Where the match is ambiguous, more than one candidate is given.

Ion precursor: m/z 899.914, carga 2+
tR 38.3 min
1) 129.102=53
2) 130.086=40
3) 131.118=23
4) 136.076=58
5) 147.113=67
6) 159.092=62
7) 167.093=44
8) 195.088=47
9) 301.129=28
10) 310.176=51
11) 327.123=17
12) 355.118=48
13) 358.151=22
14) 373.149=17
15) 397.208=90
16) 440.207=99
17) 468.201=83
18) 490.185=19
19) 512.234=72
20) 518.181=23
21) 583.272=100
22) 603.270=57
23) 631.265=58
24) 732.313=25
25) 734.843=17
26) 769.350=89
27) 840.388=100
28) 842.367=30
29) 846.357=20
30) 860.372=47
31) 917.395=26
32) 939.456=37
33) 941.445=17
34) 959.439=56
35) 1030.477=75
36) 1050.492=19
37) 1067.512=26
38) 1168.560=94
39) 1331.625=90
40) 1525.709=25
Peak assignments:
y1 +K	147.113
y2 +Y	310.176
y3 +S	397.208
y4 +D	512.234
y5 +A	583.272
y6 +W	769.350
y7 +A	840.388
y8 +V	939.456
y9 +Q	1067.512
y10 +T	1168.560
y11 +Y	1331.625
y12^2 +H	734.843
y13 +G	1525.709
b4	468.201
b5 +Y	631.265
b6 +T	732.313
b7 +Q	860.372
b8 +V	959.439
b9 +A	1030.477
y1-H2O	129.102
y1-NH3	130.086
y9-NH3	1050.492
b7-H2O	842.367
a4	440.207
a5	603.270
int GH-CO	167.093
int GH	195.088
int HY	301.129
int C[Carbamidomethyl]GH	355.118
int GHY	358.151
int WAD	373.149
int C[Carbamidomethyl]GHY	518.181
imm. Y	136.076
imm. W	159.092
Candidate peptides: {"IC[Carbamidomethyl]GHYTQVAWADSYK": "high, 99%"}
Modified residues: carbamidomethylation on C2
Monoisotopic mass: 1797.8145 Da
Measured neutral mass: 1797.813 Da
Stretches of unproven order: I1-C2

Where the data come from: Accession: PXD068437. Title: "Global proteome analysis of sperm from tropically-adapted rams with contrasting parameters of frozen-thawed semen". Sample origin: Ovis aries. Sample details: strain: hair sheep. Peptides were generated by digestion with trypsin. Recorded on Q Exactive Plus.